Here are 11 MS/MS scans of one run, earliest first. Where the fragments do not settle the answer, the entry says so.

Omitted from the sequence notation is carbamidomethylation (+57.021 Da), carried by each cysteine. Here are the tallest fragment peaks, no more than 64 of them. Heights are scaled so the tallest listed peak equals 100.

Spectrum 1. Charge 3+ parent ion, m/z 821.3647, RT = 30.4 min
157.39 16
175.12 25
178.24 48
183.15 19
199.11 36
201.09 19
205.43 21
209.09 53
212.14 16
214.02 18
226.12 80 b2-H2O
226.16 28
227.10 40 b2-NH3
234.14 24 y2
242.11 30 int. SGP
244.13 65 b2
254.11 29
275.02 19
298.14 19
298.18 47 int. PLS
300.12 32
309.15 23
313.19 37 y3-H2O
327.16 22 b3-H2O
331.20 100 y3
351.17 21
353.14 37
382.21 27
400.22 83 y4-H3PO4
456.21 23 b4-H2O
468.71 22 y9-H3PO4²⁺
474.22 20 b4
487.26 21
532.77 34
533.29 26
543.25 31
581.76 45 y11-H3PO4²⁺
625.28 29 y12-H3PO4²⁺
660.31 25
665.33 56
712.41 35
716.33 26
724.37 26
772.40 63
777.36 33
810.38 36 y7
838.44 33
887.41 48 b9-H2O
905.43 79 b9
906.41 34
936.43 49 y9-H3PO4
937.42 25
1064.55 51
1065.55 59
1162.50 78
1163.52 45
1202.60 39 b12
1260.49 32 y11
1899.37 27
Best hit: DKTESVTSGPLSPEGS(ph)PSKS(ph)PSK [0.95]
Theoretical neutral mass: 2461.0663 Da
Precursor error: +2.4 ppm
Backbone bonds with an ion: 7 of 22
Species: Mus musculus
Observed mass: 2461.072 Da
Residues the ladder does not order: D1-K2, T3-E4, S5-G9, P10-S12, P13-S16, P17-S20, S22-K23

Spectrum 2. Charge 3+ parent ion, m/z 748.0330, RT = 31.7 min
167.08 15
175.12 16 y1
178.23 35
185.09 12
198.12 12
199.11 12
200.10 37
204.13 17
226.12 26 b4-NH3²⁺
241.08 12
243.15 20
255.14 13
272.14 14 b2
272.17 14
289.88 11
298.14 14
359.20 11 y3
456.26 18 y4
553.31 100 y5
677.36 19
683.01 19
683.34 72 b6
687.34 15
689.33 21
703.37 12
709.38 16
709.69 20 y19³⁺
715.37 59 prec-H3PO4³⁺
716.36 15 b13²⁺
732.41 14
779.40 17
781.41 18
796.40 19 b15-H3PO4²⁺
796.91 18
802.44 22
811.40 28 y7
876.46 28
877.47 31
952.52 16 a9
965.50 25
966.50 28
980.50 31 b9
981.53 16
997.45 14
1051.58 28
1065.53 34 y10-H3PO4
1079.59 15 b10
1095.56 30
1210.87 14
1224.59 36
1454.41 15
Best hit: DRPVSQPSLVGS(ph)KEEPPPSR [0.90]
Theoretical neutral mass: 2241.0791 Da
Precursor error: -0.8 ppm
Backbone bonds with an ion: 10 of 19
Species: Mus musculus
Observed mass: 2241.077 Da
Residues the ladder does not order: P3-Q6, P7-L9, G11-K13, P18-S19

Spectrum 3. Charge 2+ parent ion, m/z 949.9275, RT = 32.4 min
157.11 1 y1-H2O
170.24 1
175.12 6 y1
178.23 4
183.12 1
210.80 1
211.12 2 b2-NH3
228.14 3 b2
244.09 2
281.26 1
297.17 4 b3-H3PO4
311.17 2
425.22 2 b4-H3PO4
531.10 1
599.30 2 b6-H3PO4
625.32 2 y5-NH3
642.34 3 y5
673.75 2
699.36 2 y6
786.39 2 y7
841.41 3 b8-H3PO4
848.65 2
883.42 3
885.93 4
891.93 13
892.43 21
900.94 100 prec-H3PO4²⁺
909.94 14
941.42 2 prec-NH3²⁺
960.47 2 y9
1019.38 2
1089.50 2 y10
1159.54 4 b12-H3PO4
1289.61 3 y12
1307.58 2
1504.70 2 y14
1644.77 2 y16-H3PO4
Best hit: RAS(ph)QSSLESSSGPPCIR [0.99]
Theoretical neutral mass: 1897.8353 Da
Precursor error: +2.7 ppm
Backbone bonds with an ion: 9 of 16
Species: Mus musculus
Observed mass: 1897.840 Da
Residues the ladder does not order: R1-A2, Q4-S5, S6-L7, P13-I16

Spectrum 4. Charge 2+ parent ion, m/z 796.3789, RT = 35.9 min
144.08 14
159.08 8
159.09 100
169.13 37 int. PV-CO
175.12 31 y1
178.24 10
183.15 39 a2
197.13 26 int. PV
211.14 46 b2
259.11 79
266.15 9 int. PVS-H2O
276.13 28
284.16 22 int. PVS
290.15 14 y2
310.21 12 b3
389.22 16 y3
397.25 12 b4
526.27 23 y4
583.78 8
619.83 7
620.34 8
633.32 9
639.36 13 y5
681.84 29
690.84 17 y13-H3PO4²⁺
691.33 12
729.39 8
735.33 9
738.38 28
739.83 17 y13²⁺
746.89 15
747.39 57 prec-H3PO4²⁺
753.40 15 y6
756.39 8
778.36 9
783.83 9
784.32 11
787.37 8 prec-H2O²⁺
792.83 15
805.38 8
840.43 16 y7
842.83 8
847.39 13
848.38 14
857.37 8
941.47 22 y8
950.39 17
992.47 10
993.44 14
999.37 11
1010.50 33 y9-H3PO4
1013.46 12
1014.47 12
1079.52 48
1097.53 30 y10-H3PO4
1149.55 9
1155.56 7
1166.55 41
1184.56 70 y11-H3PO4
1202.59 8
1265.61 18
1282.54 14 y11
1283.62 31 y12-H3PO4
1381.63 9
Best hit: LPVSSS(ph)TSNLHVDR [0.90]; or LPVSS(ph)STSNLHVDR [0.05]
The site of the modification is ambiguous.
Theoretical neutral mass: 1590.7403 Da
Precursor error: +1.8 ppm
Backbone bonds with an ion: 12 of 13
Species: Mus musculus
Observed mass: 1590.743 Da
Residues the ladder does not order: S5-S6

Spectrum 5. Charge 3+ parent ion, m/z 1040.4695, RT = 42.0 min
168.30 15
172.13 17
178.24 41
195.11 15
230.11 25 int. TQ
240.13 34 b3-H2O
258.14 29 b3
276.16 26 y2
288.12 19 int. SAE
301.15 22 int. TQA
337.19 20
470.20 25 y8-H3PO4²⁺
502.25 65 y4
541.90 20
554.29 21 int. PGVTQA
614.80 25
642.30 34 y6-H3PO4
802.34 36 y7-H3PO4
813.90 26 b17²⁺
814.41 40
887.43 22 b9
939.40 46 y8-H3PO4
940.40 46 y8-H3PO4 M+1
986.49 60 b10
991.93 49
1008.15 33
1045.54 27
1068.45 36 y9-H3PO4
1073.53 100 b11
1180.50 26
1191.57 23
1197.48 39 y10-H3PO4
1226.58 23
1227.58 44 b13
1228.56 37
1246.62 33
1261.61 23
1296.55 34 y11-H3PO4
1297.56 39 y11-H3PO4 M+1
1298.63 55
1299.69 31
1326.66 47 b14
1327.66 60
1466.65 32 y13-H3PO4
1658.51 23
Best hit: VSAEGEARSVSPGVTQAVVEEHCAS(ph)PEEK [0.99]
Theoretical neutral mass: 3118.3914 Da
Precursor error: -1.5 ppm
Backbone bonds with an ion: 9 of 28
Species: Mus musculus
Observed mass: 3118.387 Da
Residues the ladder does not order: V1-A3, E4-S9, P12-G13, T15-A17, V18-S25, P26-E27, E28-K29

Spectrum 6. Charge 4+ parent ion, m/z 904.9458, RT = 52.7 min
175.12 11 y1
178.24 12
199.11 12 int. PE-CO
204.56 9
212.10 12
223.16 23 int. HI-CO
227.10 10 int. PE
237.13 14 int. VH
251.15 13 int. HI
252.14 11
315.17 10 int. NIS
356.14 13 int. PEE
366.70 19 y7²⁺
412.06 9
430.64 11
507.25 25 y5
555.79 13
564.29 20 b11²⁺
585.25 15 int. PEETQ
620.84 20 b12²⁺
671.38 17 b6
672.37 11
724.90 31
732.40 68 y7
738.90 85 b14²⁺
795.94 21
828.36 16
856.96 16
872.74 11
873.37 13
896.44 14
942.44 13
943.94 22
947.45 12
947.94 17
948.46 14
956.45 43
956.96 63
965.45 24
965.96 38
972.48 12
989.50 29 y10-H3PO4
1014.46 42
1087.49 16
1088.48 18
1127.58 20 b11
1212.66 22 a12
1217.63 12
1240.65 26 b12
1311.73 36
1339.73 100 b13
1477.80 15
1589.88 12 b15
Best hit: VSIQSRPGSSQLVHIPEETQENISTS(ph)PKSSSAR [0.75]; or VSIQSRPGSSQLVHIPEETQENIS(ph)TSPKSSSAR [0.05]; or VSIQSRPGSSQLVHIPEETQENIST(ph)SPKSSSAR [0.05]
The site of the modification is ambiguous.
Species: Mus musculus
Observed mass: 3615.754 Da

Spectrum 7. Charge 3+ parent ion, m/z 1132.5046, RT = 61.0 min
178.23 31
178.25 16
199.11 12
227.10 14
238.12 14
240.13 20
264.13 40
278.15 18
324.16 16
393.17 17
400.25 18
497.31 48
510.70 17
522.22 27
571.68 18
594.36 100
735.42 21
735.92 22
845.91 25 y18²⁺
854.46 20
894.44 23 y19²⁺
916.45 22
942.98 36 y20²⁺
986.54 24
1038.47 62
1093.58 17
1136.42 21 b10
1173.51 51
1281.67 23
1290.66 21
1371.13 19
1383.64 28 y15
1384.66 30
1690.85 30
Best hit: RTSLDS(ph)GHSDPPT(ph)PPPPLPLPGDEGGSPASGSR [0.20]; or RTS(ph)LDSGHSDPPT(ph)PPPPLPLPGDEGGSPASGSR [0.15]; or RTSLDSGHS(ph)DPPT(ph)PPPPLPLPGDEGGSPASGSR [0.15]; or RT(ph)SLDSGHSDPPT(ph)PPPPLPLPGDEGGSPASGSR [0.10]
The site of the modification is ambiguous.
Observed mass: 3394.492 Da

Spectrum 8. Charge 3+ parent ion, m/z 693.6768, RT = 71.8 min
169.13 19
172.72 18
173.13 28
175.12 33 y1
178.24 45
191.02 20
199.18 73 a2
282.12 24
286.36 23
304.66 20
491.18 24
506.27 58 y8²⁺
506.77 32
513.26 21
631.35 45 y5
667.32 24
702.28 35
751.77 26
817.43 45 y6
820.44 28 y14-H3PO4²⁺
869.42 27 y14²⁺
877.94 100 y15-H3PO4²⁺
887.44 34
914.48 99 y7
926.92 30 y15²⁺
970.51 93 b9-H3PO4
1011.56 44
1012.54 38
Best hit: LLDAQRGS(ph)FPPWVQQTR [0.90]
Theoretical neutral mass: 2078.0099 Da
Precursor error: -0.6 ppm
Backbone bonds with an ion: 7 of 16
Species: Mus musculus
Observed mass: 2078.009 Da
Residues the ladder does not order: A4-F9, V13-T16

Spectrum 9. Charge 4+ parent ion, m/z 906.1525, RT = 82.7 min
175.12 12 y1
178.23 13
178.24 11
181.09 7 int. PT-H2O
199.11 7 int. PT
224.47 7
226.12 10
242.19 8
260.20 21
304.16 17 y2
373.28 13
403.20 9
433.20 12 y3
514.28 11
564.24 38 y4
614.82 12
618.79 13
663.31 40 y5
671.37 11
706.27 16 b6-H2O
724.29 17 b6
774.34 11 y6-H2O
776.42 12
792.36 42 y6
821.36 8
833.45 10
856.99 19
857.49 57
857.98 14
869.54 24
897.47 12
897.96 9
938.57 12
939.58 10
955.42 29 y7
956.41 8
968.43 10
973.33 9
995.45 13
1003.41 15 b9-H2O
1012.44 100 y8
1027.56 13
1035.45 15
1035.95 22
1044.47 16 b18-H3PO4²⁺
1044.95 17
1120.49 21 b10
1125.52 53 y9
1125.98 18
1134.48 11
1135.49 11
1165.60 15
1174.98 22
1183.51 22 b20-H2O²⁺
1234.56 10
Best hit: EAEEQHPEAVNWEDRPST(ph)PTILGYEVMEER [0.60]; or EAEEQHPEAVNWEDRPS(ph)TPTILGYEVMEER [0.25]
The site of the modification is ambiguous.
Species: Mus musculus
Observed mass: 3620.581 Da

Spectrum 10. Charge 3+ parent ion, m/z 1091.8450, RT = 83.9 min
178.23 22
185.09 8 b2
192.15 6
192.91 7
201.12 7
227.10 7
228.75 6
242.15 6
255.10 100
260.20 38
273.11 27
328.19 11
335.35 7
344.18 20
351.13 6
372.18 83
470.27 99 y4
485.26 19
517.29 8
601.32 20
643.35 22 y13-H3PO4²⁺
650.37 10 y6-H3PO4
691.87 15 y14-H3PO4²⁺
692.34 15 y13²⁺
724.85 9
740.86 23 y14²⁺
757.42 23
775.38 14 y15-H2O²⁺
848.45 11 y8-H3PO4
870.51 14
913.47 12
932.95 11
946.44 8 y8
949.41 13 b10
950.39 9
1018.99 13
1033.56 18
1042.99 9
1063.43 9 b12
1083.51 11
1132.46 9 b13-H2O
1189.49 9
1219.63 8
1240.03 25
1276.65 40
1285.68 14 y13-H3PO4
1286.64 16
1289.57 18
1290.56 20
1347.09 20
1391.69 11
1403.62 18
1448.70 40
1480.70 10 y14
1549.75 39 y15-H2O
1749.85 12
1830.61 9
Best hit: SPGAFDMSGVGGSLAESVGSPPPAATPTPT(ph)PPTR [0.50]; or SPGAFDMSGVGGSLAESVGSPPPAATPT(ph)PTPPTR [0.35]
The site of the modification is ambiguous.
Species: Mus musculus
Observed mass: 3272.513 Da

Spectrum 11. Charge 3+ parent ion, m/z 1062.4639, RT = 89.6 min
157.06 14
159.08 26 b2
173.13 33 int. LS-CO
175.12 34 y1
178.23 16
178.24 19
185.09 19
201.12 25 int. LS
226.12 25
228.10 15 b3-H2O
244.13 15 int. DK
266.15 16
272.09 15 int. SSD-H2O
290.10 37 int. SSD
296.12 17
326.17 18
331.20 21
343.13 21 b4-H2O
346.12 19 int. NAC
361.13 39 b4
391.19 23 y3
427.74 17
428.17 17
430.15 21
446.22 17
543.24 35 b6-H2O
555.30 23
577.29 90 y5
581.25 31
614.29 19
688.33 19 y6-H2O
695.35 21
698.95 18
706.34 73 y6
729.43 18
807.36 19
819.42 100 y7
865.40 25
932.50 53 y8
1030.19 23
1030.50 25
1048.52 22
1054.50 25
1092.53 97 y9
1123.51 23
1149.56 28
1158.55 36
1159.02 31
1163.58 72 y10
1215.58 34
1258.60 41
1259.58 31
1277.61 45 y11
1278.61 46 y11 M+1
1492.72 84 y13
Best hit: ASSDLSIAS(ph)S(ph)EEDKLSQNACILESVSER [0.30]; or ASSDLS(ph)IAS(ph)SEEDKLSQNACILESVSER [0.30]; or ASSDLS(ph)IASS(ph)EEDKLSQNACILESVSER [0.25]
The site of the modification is ambiguous.
Observed mass: 3184.370 Da

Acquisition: Species sampled: Mus musculus. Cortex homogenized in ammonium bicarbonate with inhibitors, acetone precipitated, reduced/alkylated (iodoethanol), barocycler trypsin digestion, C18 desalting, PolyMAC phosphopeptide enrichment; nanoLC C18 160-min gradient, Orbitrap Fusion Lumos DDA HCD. Experimental condition: strain: C57; material: sensorimotor cortex homogenate; treatment: alpha-synuclein preformed fibrils; time: 3 months post-injection; extract: phosphopeptide enrichment (PolyMAC). The digestion used trypsin. Spectra were acquired by HCD fragmentation; the instrument was Orbitrap Fusion Lumos.